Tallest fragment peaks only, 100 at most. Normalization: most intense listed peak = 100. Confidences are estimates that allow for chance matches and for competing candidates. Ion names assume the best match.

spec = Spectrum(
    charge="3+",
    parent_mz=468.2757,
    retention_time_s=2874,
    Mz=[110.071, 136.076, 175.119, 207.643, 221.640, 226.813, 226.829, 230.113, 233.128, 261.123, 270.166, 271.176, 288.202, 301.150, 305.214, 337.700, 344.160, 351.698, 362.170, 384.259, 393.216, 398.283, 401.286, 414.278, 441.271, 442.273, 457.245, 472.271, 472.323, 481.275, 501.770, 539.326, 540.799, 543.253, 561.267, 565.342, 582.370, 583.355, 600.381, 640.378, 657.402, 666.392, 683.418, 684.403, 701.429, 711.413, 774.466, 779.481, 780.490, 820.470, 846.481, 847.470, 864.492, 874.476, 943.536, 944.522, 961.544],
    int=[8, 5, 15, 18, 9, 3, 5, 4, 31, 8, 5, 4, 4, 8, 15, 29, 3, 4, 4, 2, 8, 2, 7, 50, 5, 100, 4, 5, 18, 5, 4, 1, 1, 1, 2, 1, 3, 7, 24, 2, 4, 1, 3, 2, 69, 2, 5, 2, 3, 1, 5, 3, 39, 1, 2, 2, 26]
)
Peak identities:
- 175.119: y1
- 288.202: y2
- 401.286: y3
- 472.323: y4
- 600.381: y5
- 701.429: y6
- 864.492: y7
- 961.544: y8
- 481.275: y8²⁺
- 442.273: b1
- 221.640: b1²⁺
- 539.326: b2
- 270.166: b2²⁺
- 351.698: b3²⁺
- 501.770: b6²⁺
- 271.176: y2-NH3
- 384.259: y3-NH3
- 583.355: y5-NH3
- 683.418: y6-H2O
- 684.403: y6-NH3
- 846.481: y7-H2O
- 847.470: y7-NH3
- 943.536: y8-H2O
- 944.522: y8-NH3
- 472.271: y8-H2O²⁺
- 393.216: b4-H2O²⁺
- 457.245: b5-H2O²⁺
- 414.278: a1
- 230.113: int(TQ)
- 233.128: int(PY-CO)
- 261.123: int(PY)
- 301.150: int(TQA)
- 344.160: int(PYT-H2O)
- 362.170: int(PYT)
- 561.267: int(PYTQA)
- 110.071: immonium H
- 136.076: immonium Y
- 305.214: intact tag
Assignment: (+304.21)-HPYTQALLR - favoured; or (+304.21)-HPYTQALIR - outside chance
The I/L forms fit the peaks equally well.

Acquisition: Proteins were cut into peptides with trypsin. Recorded on Orbitrap Fusion Lumos.